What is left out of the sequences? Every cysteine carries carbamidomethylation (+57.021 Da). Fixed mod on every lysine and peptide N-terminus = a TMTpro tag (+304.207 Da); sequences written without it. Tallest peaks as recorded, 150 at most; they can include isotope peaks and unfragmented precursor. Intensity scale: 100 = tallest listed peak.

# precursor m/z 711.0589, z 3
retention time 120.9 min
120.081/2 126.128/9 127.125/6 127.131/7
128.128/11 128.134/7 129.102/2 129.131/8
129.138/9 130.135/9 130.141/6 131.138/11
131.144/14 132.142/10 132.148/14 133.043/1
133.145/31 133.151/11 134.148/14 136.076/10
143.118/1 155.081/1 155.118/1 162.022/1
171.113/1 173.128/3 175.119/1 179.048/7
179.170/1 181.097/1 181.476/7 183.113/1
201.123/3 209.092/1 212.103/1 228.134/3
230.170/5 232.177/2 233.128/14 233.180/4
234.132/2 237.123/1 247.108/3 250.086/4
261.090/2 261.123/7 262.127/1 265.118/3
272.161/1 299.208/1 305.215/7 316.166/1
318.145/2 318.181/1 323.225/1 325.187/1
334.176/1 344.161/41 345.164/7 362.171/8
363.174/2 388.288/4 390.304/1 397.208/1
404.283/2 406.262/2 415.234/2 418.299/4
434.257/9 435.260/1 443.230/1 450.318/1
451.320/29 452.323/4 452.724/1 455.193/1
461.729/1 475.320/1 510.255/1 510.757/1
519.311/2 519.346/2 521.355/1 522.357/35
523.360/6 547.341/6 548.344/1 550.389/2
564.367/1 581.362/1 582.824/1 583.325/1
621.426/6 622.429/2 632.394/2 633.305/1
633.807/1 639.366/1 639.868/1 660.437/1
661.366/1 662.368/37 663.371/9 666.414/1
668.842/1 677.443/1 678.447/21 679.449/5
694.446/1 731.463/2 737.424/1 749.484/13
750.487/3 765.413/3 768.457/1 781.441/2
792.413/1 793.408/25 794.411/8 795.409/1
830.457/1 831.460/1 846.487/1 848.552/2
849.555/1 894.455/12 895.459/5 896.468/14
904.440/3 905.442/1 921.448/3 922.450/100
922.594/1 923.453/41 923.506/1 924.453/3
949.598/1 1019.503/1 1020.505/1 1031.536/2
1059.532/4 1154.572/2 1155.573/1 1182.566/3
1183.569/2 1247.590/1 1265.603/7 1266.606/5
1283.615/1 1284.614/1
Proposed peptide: ELDMEPYTVAGVAK (0.99)
Modifications: only the fixed ones
Formula: C83[13C]14H157N17[15N]4O29S
Calculated mass: 2130.1528 Da
Precursor mass error: +1.0 ppm
Explained intensity: 86%
Bonds covered: 13 of 13
Observed mass: 2130.155 Da
Order not fixed by the main ion series: none
Ions assigned: 126.13 reporter ion, 127.13 reporter ion, 127.13 reporter ion, 128.13 reporter ion, 128.13 reporter ion, 129.13 reporter ion, 129.14 reporter ion, 130.14 reporter ion, 130.14 reporter ion, 131.14 reporter ion, 131.14 reporter ion, 132.14 reporter ion, 132.15 reporter ion, 133.15 reporter ion, 133.15 reporter ion, 134.15 reporter ion, 136.08 immonium Y, 143.12 int. VA-CO, 171.11 int. VA, 173.13 int. TV-CO, 183.11 int. TV-H2O, 201.12 int. TV, 228.13 int. VAG, 233.13 int. PY-CO, 234.13 int. PY-CO 13C, 237.12 int. YT-CO, 247.11 int. YT-H2O, 261.09 int. ME, 261.12 int. PY, 262.13 int. PY 13C, 265.12 int. YT, 272.16 int. TVA, 305.22 whole tag, 344.16 int. PYT-H2O, 345.16 int. PYT-H2O 13C, 362.17 int. PYT, 363.17 int. PYT 13C, 406.26 a_1+, 434.26 b_1+, 435.26 b_1+ 13C, 451.32 y_1+, 452.32 y_1+ 13C, 519.35 a_2+, 522.36 y_2+, 523.36 y_2+ 13C, 547.34 b_2+, 548.34 b_2+ 13C, 621.43 y_3+, 622.43 y_3+ 13C, 660.44 y_4-H2O+, 661.37 y_10-NH3++, 662.37 b_3+, 663.37 b_3+ 13C, 678.45 y_4+, 679.45 y_4+ 13C, 749.48 y_5+, 750.49 y_5+ 13C, 765.41 a_4+, 793.41 b_4+, 794.41 b_4+ 13C, 795.41 b_4+ 13C2, 848.55 y_6+, 849.56 y_6+ 13C, 894.46 a_5+, 895.46 a_5+ 13C, 904.44 b_5-H2O+, 905.44 b_5-H2O+ 13C, 922.45 b_5+, 923.45 b_5+ 13C, 924.45 b_5+ 13C2, 949.60 y_7+, 1019.50 b_6+, 1020.51 b_6+ 13C, 1154.57 a_7+, 1155.57 a_7+ 13C, 1182.57 b_7+, 1183.57 b_7+ 13C, 1265.60 b_8-H2O+, 1266.61 b_8-H2O+ 13C, 1283.62 b_8+, 1284.61 b_8+ 13C

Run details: Species listed for the study: Homo sapiens and Mus musculus. The sample: run type: fraction series; material: hippocampus; tmt channels: wild type and Crbn knockout mice (4 each); fraction: 4. Digest: trypsin. Recorded with HCD fragmentation (instrument: Orbitrap Eclipse).